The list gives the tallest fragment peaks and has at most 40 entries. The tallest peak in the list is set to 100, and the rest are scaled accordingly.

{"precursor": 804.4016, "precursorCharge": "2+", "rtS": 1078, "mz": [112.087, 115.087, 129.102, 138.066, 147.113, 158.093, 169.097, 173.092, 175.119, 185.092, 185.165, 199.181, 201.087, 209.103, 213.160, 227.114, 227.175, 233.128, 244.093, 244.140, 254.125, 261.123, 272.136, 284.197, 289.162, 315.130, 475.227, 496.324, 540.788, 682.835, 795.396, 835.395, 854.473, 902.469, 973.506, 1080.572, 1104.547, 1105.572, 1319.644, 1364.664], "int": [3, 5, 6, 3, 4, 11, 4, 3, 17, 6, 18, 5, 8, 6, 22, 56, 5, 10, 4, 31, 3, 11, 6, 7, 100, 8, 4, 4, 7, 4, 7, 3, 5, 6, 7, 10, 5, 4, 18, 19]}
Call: SRPYMASLQVADGGR (prob. 0.99)
Modified residues: none
Chemical formula: C67H110N22O22S
Calculated mass: 1606.7886 Da
Explained intensity: 68%
Bond coverage: 7 of 14
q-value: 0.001
Observed mass: 1606.789 Da
Specificity: one end was not made by the enzyme
Residues whose order the peaks leave open: S1-R2, P3-Y4, S7-V10, A11-D12
Labelled peaks: 289.162 y3, 227.114 b2-NH3, 244.140 b2, 1364.664 y13, 1319.644 b12, 175.119 y1, 158.093 y1-NH3, 261.123 int(PY), 233.128 int(PY-CO), 795.396 precursor-H2O^2, 973.506 y10, 272.136 y3-NH3, 902.469 y9, 1104.547 y11, 682.835 y13^2, 475.227 y5, 244.093 int(ADG), 112.087 immonium R-NH3

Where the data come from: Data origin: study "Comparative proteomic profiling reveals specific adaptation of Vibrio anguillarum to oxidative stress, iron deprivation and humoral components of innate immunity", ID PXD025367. The peptides come from proteins digested with trypsin. Mass spectrometer: Q Exactive. Fragmentation method: HCD.